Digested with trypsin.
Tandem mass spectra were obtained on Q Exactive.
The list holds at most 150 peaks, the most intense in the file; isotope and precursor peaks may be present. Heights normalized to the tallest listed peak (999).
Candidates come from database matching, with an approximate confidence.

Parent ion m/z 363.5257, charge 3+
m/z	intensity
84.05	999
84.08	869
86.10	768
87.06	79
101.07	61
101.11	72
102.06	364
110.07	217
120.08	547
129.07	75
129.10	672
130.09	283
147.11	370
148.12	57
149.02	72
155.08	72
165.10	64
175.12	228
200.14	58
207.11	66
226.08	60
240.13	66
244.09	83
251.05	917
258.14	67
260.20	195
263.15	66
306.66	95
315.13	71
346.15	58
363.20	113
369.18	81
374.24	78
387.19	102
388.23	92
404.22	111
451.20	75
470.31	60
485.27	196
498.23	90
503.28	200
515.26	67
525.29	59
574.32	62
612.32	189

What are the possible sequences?
KEEQAENLK
Est. probability: 0.99
Other possibilities: nothing close

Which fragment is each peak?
{"84.05": "imm. E-H2O", "84.08": "imm. K-NH3", "86.10": "imm. L/I", "129.10": "y1-H2O", "147.11": "y1", "102.06": "imm. E", "130.09": "y1-NH3", "503.28": "y4", "485.27": "y4-H2O", "260.20": "y2", "387.19": "b3", "369.18": "b3-H2O", "87.06": "imm. N", "374.24": "y3", "101.11": "a1", "315.13": "AEN internal", "258.14": "b2", "240.13": "b2-H2O", "574.32": "y5", "101.07": "imm. Q", "148.12": "y1 isotope"}

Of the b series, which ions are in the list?
b2 and b3.

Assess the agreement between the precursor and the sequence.
With a calculated m/z of 363.5243, the error comes to +4.0 ppm.

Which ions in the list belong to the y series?
y1, y2, y3, y4 and y5.